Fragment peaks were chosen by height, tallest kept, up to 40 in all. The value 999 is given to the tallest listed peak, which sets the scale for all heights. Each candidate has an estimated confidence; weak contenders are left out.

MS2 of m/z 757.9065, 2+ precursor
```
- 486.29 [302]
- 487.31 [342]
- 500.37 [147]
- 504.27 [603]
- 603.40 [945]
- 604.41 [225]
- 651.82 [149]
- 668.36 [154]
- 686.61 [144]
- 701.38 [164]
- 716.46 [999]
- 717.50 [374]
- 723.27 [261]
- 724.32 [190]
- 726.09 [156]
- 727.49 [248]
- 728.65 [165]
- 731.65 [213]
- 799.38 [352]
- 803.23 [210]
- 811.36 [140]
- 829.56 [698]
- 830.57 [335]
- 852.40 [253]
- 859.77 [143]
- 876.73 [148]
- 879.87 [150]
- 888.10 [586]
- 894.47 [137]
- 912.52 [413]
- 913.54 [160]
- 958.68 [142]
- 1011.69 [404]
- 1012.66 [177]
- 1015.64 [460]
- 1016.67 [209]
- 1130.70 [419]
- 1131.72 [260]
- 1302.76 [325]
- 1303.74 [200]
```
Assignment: VLD[+57.0215]DGELLVQQTK
Probability: 0.70
Next best: [+57.0215]-VLDDGELLVQQTK 0.10; VLDD[+57.0215]GELLVQQTK 0.10
The fragments leave the site open.
Fragment annotation (first sequence): y4 = 504.27, y5 +V = 603.40, y6 +L = 716.46, y7 +L = 829.56, y8 +E = 958.68, y9 +G = 1015.64, y10 +D = 1130.70, y11 +D[+57.0215] = 1302.76, y11 2+ = 651.82, b4 = 500.37, b7 +GEL = 799.38, b8 +L = 912.52, b9 +V = 1011.69, y4-H2O = 486.29, y4-NH3 = 487.31, b6-H2O = 668.36, b8-H2O = 894.47, y5 isotope = 604.41, y6 isotope = 717.50, y7 isotope = 830.57, b8 isotope = 913.54, b9 isotope = 1012.66, y9 isotope = 1016.67, y10 isotope = 1131.72, y11 isotope = 1303.74

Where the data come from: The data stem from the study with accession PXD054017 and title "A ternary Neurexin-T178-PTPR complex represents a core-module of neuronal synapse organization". Organisms in this study: Mus musculus and Rattus norvegicus. Sample conditions: material: brain membrane fraction; treatment: affinity purification with anti-RTN4R; method: Orbitrap Elite, CID top10. Proteins were digested with trypsin. Low-resolution MS/MS; allow 0.5 m/z on fragment masses.